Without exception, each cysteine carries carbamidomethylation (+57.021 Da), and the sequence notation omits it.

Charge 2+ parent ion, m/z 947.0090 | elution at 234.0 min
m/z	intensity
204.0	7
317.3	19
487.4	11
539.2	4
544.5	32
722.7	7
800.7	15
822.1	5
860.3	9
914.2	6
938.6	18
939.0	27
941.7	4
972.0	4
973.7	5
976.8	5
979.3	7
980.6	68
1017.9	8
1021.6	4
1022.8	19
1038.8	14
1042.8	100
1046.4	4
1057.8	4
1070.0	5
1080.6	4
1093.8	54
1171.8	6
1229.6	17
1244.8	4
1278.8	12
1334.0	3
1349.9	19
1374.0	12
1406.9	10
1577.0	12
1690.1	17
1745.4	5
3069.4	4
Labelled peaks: y3 +LGK (317.3), y5 +GL (487.4), y6 +G (544.5), y9 +NAA (800.7), y11 +EL (1042.8), y12 +E (1171.8), b7 (722.7), b9 +EE (980.6), b10 +L (1093.8), b12 +NA (1278.8), b13 +A (1349.9), b14 +G (1406.9), b16 +GL (1577.0), b17 +L (1690.1)
First choice: [Gln->pyro-Glu]-QVVDLLAEELNAAGGLLGK
Posterior probability: 99%
Elemental formula: C84H141N21O28; Error: -11.6 ppm; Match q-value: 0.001; Protein's organism: Desulfonema limicola; Neutral mass: 1892.003 Da

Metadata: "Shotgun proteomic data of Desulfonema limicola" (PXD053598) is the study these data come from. Species sampled: Desulfonema limicola str. Jadebusen. Proteogenomic study of substrate-dependent catabolic and regulatory networks in the sulfate-reducing family Desulfobacteraceae. This dataset covers shotgun proteomes (soluble fraction) of Desulfonema limicola grown anaerobically with different organic substrates, here butyrate and a fatty acid mix, in biological replicates. Proteolysis was carried out with trypsin. Mass spectrometer: Bruker Daltonics amaZon series. MS2 resolution: low (0.5 m/z tolerance).